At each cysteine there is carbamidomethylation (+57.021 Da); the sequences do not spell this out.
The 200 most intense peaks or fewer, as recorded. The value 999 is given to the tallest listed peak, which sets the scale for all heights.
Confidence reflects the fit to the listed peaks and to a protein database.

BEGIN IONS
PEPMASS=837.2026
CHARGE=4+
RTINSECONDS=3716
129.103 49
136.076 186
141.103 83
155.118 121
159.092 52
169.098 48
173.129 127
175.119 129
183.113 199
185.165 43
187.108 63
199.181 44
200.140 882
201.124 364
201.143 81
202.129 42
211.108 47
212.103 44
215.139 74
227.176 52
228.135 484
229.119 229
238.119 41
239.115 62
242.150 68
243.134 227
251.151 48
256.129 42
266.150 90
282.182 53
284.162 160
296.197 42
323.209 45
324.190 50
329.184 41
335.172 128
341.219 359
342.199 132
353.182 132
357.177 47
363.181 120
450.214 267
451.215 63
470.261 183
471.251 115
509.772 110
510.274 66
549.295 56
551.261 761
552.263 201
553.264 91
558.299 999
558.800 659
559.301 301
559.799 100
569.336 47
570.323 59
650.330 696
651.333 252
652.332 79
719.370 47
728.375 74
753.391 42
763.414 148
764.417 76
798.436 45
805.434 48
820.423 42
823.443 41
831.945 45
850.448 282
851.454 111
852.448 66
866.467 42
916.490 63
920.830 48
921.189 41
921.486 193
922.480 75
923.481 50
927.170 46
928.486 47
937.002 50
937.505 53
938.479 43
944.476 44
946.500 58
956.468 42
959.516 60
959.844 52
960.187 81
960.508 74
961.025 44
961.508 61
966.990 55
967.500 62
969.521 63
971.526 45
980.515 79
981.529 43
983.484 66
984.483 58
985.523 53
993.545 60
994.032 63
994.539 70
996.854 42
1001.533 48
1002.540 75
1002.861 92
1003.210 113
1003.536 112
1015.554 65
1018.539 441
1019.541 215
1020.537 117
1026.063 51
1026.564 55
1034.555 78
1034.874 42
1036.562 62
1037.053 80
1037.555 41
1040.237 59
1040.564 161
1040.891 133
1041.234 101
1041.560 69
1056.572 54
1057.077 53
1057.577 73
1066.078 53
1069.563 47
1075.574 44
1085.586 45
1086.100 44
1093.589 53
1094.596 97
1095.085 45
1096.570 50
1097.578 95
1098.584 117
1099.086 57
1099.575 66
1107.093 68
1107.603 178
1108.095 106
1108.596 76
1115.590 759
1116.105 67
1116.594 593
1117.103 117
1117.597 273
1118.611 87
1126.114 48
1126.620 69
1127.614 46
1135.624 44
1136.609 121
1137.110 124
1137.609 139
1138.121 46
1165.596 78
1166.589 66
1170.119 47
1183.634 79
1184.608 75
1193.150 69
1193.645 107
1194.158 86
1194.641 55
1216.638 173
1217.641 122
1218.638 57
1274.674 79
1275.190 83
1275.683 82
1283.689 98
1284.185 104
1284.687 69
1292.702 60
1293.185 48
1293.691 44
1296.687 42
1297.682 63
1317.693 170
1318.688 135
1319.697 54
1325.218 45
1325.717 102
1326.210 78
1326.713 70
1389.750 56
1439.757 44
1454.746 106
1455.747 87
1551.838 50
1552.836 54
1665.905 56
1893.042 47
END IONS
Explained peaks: none
Call: not identified
Precursor neutral mass: 3344.781 Da

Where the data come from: The sample analysed here came from Homo sapiens. Conditions of this sample: material: lens fiber cells; extract: urea-soluble fraction. The enzyme used for digestion was trypsin. Recorded with HCD fragmentation (instrument: Q Exactive).